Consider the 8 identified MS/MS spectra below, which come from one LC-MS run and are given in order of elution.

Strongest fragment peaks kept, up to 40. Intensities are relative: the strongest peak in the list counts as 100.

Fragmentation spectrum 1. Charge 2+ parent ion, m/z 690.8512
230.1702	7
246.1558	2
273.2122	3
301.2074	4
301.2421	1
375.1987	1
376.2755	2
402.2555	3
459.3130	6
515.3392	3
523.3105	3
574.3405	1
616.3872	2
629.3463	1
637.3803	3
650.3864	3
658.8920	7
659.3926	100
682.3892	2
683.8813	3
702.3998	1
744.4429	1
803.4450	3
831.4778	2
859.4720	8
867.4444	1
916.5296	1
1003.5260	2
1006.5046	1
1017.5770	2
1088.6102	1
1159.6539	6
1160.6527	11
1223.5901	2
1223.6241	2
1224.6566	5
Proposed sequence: [TMT6plex]-EAAQVYDEAR
Conf.: fairly confident, 90%
Lower-ranked matches: none close
PTMs: a TMT 6/10/11-plex tag on the N-terminus
Theoretical neutral mass: 1379.6884 Da
Cleavages seen: 3 of 9
Precursor neutral mass: 1379.688 Da
Ions assigned: 230.17 tag ion | 246.16 y2 | 375.20 y3 | 402.26 a2 | 629.35 b4 | 1006.50 b7
Probably co-isolated: [TMT6plex]-ATLTQDM[Oxidation]K[TMT6plex]/2 at m/z 691.39, with 376.28 y1 | 515.34 b3 | 523.31 y2 | 616.39 b4 | 744.44 b5 | 859.47 b6 | 867.44 y5

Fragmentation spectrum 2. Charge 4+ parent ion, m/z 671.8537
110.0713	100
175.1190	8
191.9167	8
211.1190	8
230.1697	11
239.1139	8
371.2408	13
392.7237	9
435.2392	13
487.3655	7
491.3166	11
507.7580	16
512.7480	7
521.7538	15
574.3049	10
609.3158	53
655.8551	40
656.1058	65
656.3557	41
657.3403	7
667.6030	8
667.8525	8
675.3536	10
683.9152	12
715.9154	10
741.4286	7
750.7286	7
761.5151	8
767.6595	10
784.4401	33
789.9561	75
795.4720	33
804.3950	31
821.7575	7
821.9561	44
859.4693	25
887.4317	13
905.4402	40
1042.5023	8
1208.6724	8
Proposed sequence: [TMT6plex]-DAGTTETHPDVK[TMT6plex]DPVIDLM[Oxidation]R
Conf.: fairly confident, 90%
Lower-ranked matches: none close
PTMs: a TMT 6/10/11-plex tag on the N-terminus, a TMT 6/10/11-plex tag on K12 and oxidation on M19
Theoretical neutral mass: 2683.3893 Da
Cleavages seen: 9 of 19
Precursor neutral mass: 2683.386 Da
Ions assigned: 110.07 H immonium | 175.12 y1 | 211.12 int(TH-CO) | 230.17 tag ion | 239.11 int(TH) | 371.24 y3-CH4SO | 435.24 y3 | 512.75 b8-H2O²⁺ | 521.75 b8²⁺ | 574.30 b4 | 609.32 b13³⁺ | 655.86 precursor-CH4SO⁴⁺ | 656.11 precursor-CH4SO⁴⁺+i | 656.36 precursor-CH4SO⁴⁺+2i | 657.34 b5-H2O | 667.60 precursor-NH3⁴⁺ | 667.85 precursor-NH3⁴⁺+i | 675.35 b5 | 683.92 y10-CH4SO²⁺ | 715.92 y10²⁺ | 750.73 b17³⁺ | 784.44 int(PDVK[TMT6plex]D) | 789.96 y12-CH4SO²⁺ | 795.47 y7-CH4SO | 804.40 b6 | 821.96 y12²⁺ | 859.47 y7 | 887.43 b7-H2O | 905.44 b7 | 1042.50 b8

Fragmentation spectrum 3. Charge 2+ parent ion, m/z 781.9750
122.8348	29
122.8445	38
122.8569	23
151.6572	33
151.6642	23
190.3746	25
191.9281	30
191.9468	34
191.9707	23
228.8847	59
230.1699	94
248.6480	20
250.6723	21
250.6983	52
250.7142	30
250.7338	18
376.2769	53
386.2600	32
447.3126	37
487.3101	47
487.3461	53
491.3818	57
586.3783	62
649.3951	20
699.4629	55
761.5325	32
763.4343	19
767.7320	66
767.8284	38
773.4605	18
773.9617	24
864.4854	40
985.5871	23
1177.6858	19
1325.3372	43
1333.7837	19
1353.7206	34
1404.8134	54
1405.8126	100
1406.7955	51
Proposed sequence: [TMT6plex]-GVTVITNAMAK[TMT6plex]
Conf.: confident, 99%
Lower-ranked matches: none close
PTMs: a TMT 6/10/11-plex tag on the N-terminus and a TMT 6/10/11-plex tag on K11
Theoretical neutral mass: 1561.9267 Da
Cleavages seen: 9 of 10
Precursor neutral mass: 1561.935 Da
Ions assigned: 230.17 tag ion | 376.28 y1 | 386.26 b2 | 447.31 y2 | 487.31 b3 | 586.38 b4 | 649.40 y4 | 699.46 b5 | 763.43 y5 | 773.46 precursor-NH3²⁺ | 773.96 precursor-NH3²⁺+i | 864.49 y6 | 985.59 b8 | 1177.69 y9

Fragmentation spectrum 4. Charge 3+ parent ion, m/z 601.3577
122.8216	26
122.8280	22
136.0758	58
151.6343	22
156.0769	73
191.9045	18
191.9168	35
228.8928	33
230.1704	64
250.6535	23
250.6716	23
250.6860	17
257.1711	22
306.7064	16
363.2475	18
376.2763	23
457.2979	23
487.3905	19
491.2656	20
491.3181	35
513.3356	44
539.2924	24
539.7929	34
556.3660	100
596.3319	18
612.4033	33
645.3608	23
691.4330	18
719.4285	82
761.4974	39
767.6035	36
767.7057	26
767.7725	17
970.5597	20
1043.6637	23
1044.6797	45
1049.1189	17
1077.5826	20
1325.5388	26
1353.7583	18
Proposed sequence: [TMT6plex]-SGVVYINDIVK[TMT6plex]H
Conf.: fairly confident, 90%
Lower-ranked matches: none close
PTMs: a TMT 6/10/11-plex tag on the N-terminus and a TMT 6/10/11-plex tag on K11
Theoretical neutral mass: 1801.0504 Da
Cleavages seen: 4 of 11
Precursor neutral mass: 1801.051 Da
Ions assigned: 136.08 Y immonium | 156.08 y1 | 230.17 tag ion | 257.17 y2²⁺ | 306.71 y3²⁺ | 363.25 y4²⁺ | 513.34 y2 | 612.40 y3 | 1077.58 b8

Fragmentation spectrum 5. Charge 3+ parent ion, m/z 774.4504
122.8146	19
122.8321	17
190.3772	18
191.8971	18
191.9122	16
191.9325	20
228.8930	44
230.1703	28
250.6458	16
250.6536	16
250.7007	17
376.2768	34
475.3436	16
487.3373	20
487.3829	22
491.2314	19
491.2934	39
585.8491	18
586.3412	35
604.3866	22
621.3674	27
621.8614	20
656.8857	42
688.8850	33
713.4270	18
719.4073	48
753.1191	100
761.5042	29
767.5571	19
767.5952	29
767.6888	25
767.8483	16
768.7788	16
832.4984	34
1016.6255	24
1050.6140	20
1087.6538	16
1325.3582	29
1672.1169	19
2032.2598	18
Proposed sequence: [TMT6plex]-M[Oxidation]K[TMT6plex]ELGSNAAILDEVK[TMT6plex]
Conf.: confident, 99%
Lower-ranked matches: none close
PTMs: a TMT 6/10/11-plex tag on the N-terminus, oxidation on M1, a TMT 6/10/11-plex tag on K2 and a TMT 6/10/11-plex tag on K15
Theoretical neutral mass: 2320.3281 Da
Cleavages seen: 8 of 14
Precursor neutral mass: 2320.329 Da
Ions assigned: 230.17 tag ion | 376.28 y1 | 475.34 y2 | 604.39 y3 | 688.89 b9²⁺ | 719.41 y4 | 753.12 precursor-CH4SO³⁺ | 768.78 precursor-NH3³⁺ | 832.50 y5 | 1016.63 y7 | 1087.65 y8

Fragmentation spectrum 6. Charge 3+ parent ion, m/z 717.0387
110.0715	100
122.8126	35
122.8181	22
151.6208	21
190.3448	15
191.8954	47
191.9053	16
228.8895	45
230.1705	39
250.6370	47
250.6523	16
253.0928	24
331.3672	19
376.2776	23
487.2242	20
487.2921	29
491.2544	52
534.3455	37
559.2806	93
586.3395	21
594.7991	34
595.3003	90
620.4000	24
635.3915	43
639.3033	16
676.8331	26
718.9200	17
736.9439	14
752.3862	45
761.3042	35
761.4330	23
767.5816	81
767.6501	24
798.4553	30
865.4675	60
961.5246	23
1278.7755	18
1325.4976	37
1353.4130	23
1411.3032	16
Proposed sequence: [TMT6plex]-MDYLLHDAYYTGTK[TMT6plex]
Conf.: confident, 99%
Lower-ranked matches: none close
PTMs: a TMT 6/10/11-plex tag on the N-terminus and a TMT 6/10/11-plex tag on K14
Theoretical neutral mass: 2148.0967 Da
Cleavages seen: 9 of 13
Precursor neutral mass: 2148.094 Da
Ions assigned: 110.07 H immonium | 230.17 tag ion | 376.28 y1 | 534.35 y3 | 559.28 b7²⁺ | 594.80 b8²⁺ | 635.39 y4 | 639.30 b3 | 752.39 b4 | 798.46 y5 | 865.47 b5 | 961.52 y6

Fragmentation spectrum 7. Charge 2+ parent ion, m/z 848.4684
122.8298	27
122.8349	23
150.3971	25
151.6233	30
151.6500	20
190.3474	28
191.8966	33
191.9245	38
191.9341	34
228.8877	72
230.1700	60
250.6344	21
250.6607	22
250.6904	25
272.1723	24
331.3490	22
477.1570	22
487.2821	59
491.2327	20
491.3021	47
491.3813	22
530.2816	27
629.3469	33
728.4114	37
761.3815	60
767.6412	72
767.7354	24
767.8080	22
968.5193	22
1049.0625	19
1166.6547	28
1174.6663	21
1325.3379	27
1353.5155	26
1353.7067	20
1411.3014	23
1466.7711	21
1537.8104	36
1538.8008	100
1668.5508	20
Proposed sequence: [TMT6plex]-GNEVVISFVYSPR
Conf.: fairly confident, 90%
Lower-ranked matches: none close
PTMs: a TMT 6/10/11-plex tag on the N-terminus
Theoretical neutral mass: 1694.9195 Da
Cleavages seen: 5 of 12
Precursor neutral mass: 1694.922 Da
Ions assigned: 230.17 tag ion | 272.17 y2 | 530.28 b3 | 629.35 b4 | 728.41 b5 | 968.52 y8 | 1166.65 y10 | 1174.67 b9

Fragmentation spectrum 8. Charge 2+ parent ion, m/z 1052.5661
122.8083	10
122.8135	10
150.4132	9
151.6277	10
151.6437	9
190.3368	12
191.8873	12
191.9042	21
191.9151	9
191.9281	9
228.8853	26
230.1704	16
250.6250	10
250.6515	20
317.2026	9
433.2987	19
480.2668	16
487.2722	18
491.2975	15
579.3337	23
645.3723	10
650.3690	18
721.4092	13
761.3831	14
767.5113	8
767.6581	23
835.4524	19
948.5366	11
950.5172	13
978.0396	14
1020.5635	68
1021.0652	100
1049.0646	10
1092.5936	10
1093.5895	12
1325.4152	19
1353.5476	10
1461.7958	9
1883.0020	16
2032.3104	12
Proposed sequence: [TMT6plex]-SYVAANLAASFAM[Oxidation]EGK[TMT6plex]
Conf.: confident, 99%
Lower-ranked matches: none close
PTMs: a TMT 6/10/11-plex tag on the N-terminus, oxidation on M13 and a TMT 6/10/11-plex tag on K16
Theoretical neutral mass: 2103.1076 Da
Cleavages seen: 8 of 15
Precursor neutral mass: 2103.118 Da
Ions assigned: 230.17 tag ion | 317.20 b1 | 433.30 y2 | 480.27 b2 | 579.33 b3 | 650.37 b4 | 721.41 b5 | 835.45 b6 | 948.54 b7 | 950.52 y7-CH4SO | 1020.56 precursor-CH4SO²⁺ | 1021.07 precursor-CH4SO²⁺+i | 1092.59 y9-CH4SO | 1093.59 y9-CH4SO+i | 1461.80 y13-CH4SO

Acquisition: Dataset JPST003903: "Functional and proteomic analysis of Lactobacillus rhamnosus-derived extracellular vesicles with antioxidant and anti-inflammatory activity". Source organism: Lacticaseibacillus rhamnosus. Conditions of this sample: strain: BS-Pro-8 (KCTC 15876BP); material: bacterial vesicles (extracellular vesicles and cell-derived vesicles, pooled); method: TMT 6-plex, nano-LC C18, Orbitrap Exploris 480; tmt channels: extracellular vesicles and cell-derived vesicles. The peptides come from proteins digested with trypsin. The technique used to fragment the peptides was HCD.